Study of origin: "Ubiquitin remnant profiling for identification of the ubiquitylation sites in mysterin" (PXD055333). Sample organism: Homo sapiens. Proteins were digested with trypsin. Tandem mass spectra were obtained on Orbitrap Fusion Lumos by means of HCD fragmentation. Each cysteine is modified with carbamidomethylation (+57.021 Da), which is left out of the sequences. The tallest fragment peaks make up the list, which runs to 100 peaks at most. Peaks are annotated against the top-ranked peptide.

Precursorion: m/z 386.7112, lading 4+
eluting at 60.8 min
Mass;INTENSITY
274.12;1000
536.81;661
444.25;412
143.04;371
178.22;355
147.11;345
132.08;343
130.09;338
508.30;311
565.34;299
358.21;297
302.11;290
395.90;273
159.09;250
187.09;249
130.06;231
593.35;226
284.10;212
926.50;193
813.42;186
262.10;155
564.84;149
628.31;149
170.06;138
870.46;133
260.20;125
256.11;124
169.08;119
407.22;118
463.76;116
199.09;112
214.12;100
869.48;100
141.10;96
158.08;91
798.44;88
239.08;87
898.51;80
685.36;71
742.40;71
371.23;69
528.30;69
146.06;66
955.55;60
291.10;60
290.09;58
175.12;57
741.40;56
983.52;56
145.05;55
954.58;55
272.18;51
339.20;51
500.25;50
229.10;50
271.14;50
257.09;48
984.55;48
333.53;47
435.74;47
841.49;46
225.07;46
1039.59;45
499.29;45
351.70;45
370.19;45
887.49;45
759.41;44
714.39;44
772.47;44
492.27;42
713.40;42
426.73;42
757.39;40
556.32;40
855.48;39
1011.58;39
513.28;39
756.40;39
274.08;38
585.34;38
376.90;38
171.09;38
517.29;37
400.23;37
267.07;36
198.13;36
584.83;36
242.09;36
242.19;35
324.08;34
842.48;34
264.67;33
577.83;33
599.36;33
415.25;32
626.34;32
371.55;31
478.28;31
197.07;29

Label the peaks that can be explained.
| m/z | ion |
|---|---|
| 130.09 | y1-NH3 |
| 147.11 | y1 |
| 159.09 | W immonium |
| 242.19 | y2-H2O |
| 260.20 | y2 |
| 274.12 | a2 |
| 284.10 | b2-H2O |
| 302.11 | b2 |
| 371.23 | y3-NH3 |
| 435.74 | y7-NH3++ |
| 444.25 | y7++ |
| 499.29 | y4-H2O |
| 500.25 | DRVE internal |
| 513.28 | RVEQ internal |
| 517.29 | y4 |
| 556.32 | y8-H2O++ |
| 772.47 | y6 |
| 869.48 | y7-H2O |
| 870.46 | y7-NH3 |
| 887.49 | y7 |

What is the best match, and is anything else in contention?
DWIK[GG]DRVEQIK (very high, 99%)